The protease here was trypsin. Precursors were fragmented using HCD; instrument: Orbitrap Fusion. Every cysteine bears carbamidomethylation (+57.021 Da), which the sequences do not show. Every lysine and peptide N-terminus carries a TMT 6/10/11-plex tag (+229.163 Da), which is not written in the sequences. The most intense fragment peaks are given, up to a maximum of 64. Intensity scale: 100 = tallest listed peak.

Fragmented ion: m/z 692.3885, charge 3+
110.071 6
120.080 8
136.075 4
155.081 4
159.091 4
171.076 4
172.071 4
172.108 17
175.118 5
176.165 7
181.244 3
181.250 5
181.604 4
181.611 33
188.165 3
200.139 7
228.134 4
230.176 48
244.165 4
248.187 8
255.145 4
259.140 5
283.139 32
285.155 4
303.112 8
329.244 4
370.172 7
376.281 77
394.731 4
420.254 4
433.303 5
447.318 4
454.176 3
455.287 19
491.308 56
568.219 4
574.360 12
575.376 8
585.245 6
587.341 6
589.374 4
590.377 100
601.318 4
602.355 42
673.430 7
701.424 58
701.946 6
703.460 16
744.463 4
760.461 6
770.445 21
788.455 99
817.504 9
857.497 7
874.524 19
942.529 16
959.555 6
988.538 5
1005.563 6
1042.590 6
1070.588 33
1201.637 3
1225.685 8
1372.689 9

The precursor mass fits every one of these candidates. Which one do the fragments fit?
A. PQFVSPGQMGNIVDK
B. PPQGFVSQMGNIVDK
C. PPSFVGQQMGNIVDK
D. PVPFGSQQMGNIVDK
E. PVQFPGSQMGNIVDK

A.

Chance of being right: 0.99
Peak labels: imm. F (120.08); PG internal (155.08); GN internal (172.07); NI-CO internal (200.14); NI internal (228.13); GNI internal (285.16); y1+ (376.28); b2+ (455.29); y2+ (491.31); a3+ (574.36); PGQMGN internal (585.25); y3+ (590.38); b3+ (602.36); a4+ (673.43); b4+ (701.42); y4+ (703.46); a5+ (760.46); b5-H2O+ (770.45); b5+ (788.46); y5+ (817.50); y6-NH3+ (857.50); y6+ (874.52); b7+ (942.53); y7-NH3+ (988.54); y7+ (1005.56); a8+ (1042.59); b8+ (1070.59); b9+ (1201.64); b11+ (1372.69)